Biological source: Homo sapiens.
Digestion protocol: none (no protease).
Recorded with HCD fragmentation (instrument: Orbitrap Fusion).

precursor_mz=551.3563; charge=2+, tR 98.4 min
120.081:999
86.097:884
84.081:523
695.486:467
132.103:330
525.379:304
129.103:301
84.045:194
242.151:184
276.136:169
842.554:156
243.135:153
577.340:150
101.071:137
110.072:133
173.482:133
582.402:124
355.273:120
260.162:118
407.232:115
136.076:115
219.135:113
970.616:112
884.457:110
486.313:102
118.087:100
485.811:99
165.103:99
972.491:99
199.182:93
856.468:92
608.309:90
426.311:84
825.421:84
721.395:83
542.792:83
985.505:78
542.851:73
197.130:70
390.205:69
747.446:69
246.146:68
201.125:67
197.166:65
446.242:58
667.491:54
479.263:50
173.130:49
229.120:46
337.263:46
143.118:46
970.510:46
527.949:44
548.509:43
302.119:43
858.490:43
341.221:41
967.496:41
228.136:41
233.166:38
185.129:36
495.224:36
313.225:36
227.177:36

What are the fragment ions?
132.103  y1
260.162  y2
407.232  y3
577.340  y5
747.446  y7
355.273  b3
426.311  b4
525.379  b5
582.402  b6
695.486  b7
842.554  b8
970.616  b9
485.811  b9^2
242.151  y2-18
243.135  y2-17
390.205  y3-17
337.263  b3-18
667.491  a7
542.851  precursor-17^2
185.129  internal IA
199.182  internal LI-28
227.177  internal LI
228.136  internal AVG
276.136  internal FQ
341.221  internal IAVG
446.242  internal GIFQ
84.045  imm(Q-17)
84.081  imm(K-17)
86.097  imm(L/I)
101.071  imm(Q)
120.081  imm(F)
486.313  b9^2 M+1

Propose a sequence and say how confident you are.
1. KLIAVGIFQL [99%]

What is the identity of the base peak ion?
m/z 120.081 is due to imm(F), that is, the immonium ion of phenylalanine.

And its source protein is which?
Pannexin-1 (PANX1, Q96RD7), residues 266 to 275.

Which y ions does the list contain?
y1, y2, y3, y5 and y7.

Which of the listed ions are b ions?
b3, b4, b5, b6, b7, b8 and b9.